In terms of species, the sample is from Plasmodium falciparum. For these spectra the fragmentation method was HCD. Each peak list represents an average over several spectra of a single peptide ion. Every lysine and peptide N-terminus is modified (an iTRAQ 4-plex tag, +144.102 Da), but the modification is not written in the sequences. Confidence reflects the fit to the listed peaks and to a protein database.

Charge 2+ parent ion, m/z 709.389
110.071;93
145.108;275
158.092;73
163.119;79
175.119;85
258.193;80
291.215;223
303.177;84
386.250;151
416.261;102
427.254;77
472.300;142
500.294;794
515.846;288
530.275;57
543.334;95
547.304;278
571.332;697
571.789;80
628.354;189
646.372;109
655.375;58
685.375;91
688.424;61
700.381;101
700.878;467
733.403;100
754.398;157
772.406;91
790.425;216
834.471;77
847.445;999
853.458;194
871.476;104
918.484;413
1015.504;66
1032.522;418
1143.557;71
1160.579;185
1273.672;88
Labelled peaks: 175.119 y1 | 303.177 y2 | 416.261 y3 | 547.304 y4 | 646.372 y5 | 733.403 y6 | 790.425 y7 | 847.445 y8 | 918.484 y9 | 1032.522 y10 | 1160.579 y11 | 258.193 b1 | 386.250 b2 | 500.294 b3 | 571.332 b4 | 628.354 b5 | 685.375 b6 | 772.406 b7 | 871.476 b8 | 158.092 y1-NH3 | 530.275 y4-NH3 | 1015.504 y10-NH3 | 1143.557 y11-NH3 | 571.789 y11-H2O^2 | 754.398 b7-H2O | 853.458 b8-H2O | 472.300 a3 | 543.334 a4 | 700.381 p-H2O^2 | 700.878 p-NH3^2 | 145.108 whole tag
Putative peptide: IQNAGGSVMIQR (very high, 99%)
Modified residues: only the fixed ones
Chemical formula: C56[13C]3H104N19[15N]O18S
Bonds covered: 11 of 11
Order taken from the database: none